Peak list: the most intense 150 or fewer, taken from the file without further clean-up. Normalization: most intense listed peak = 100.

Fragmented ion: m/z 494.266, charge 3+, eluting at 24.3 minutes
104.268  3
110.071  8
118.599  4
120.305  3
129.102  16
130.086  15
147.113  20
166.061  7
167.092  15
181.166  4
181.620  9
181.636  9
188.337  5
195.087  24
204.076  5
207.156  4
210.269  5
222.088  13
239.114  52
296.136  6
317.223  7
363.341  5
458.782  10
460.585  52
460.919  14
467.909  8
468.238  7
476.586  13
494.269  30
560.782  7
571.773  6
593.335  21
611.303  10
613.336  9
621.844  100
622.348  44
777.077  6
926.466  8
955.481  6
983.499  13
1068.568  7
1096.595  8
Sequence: THGPGDRTLTQGLK (prob. 99%)
Elemental formula: C62H105N21O21 | Calculated monoisotopic mass: 1479.7794 Da | Matched intensity: 73% | Cleavages seen: 7 of 13 | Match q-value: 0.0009 | Order not shown by the fragments: P4-D6, R7-L9, T10-G12
Annotation: y12(2+) 621.844, b2 239.114, y13(3+) 460.585, y12(2+) isotope 622.348, precursor(3+) 494.269, internal HG 195.087, y11(2+) 593.335, y1 147.113, y1-18 129.102, internal HG-28 167.092, y1-17 130.086, y13(3+) isotope 460.919, y8(2+) 458.782, b12(2+) 611.303, y12-17(2+) 613.336, Imm-H 110.071, b9(2+) 468.238, b3 296.136

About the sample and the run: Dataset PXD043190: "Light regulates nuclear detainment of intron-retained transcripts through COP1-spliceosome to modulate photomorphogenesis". Sample organism: Arabidopsis thaliana. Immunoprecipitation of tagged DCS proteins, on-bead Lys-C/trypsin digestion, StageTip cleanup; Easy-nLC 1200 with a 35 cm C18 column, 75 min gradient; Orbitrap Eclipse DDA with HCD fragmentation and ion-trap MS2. Sample conditions: genotype: DCS1 overexpression (YFP tag); treatment: immunoprecipitation bait DCS1 (YFP tag). Proteins were cut into peptides with trypsin. Dissociation method: HCD.